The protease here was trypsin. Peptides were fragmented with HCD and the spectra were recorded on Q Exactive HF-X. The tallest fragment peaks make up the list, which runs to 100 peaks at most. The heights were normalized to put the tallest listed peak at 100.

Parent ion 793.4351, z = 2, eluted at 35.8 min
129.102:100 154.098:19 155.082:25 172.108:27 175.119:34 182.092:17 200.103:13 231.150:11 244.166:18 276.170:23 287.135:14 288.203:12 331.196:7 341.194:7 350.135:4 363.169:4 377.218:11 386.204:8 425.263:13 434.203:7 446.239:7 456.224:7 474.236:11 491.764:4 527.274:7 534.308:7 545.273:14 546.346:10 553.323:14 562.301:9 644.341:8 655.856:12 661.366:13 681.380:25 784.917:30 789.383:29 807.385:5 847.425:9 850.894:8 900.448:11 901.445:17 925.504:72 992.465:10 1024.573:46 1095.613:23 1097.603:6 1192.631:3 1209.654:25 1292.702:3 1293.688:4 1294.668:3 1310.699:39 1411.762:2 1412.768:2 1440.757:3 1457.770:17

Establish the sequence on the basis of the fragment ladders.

The precursor m/z of 793.4351 at charge 2+ translates to a neutral mass of 1584.856 Da.

y series read C-terminus first; origin at water plus a proton (19.018):
y1 175.119: +156.101 = R
y2 288.203: +113.084 = L/I
y3 425.263: +137.060 = H
y4 553.323: +128.060 = Q
y5 681.380: +128.057 = Q
y7 925.504: +244.124 = a gap (could be F + P, or L/I + M, in either order)
y8 1024.573: +99.069 = V
y9 1095.613: +71.040 = A
y10 1209.654: +114.041 = N
y11 1310.699: +101.045 = T
y12 1457.770: +147.071 = F
Whole peptide (MH+) minus the last y ion: 128.09 = K

The b ladder begins at 1.007 (a proton) and is read from the N-terminus:
b2 276.170: +275.163 = a gap (could be F + K, in either order)
b3 377.218: +101.048 = T
b5 562.301: +185.083 = a gap (could be A + N, or G + Q, in either order)
b6 661.366: +99.065 = V
b? 1411.762: +750.396 = a stretch of undetermined residues
Last b -> MH+ - H2O (whole peptide): 156.09 = R

Sequence with mass gaps: KFTNAV[244.124 Da]QQHLR. Any L could be I.

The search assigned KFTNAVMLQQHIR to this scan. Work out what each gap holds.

244.124 = ML (calculated 244.125)
Total: 1584.856 Da calculated, 1584.856 Da from the precursor.

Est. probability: 99%
Peak labels: 175.119 y(1) | 276.170 b(2) | 287.135 int TNA | 288.203 y(2) | 363.169 int FTN | 377.218 b(3) | 386.204 int TNAV | 425.263 y(3) | 434.203 int FTNA | 474.236 b(4)-NH3 | 534.308 a(5) | 545.273 b(5)-NH3 | 553.323 y(4) | 562.301 b(5) | 644.341 b(6)-NH3 | 655.856 y(11)++ | 661.366 b(6) | 681.380 y(5) | 784.917 prec-NH3++ | 925.504 y(7) | 1024.573 y(8) | 1095.613 y(9) | 1192.631 y(10)-NH3 | 1209.654 y(10) | 1292.702 y(11)-H2O | 1293.688 y(11)-NH3 | 1310.699 y(11) | 1411.762 b(12) | 1412.768 b(12) 13C | 1440.757 y(12)-NH3 | 1457.770 y(12)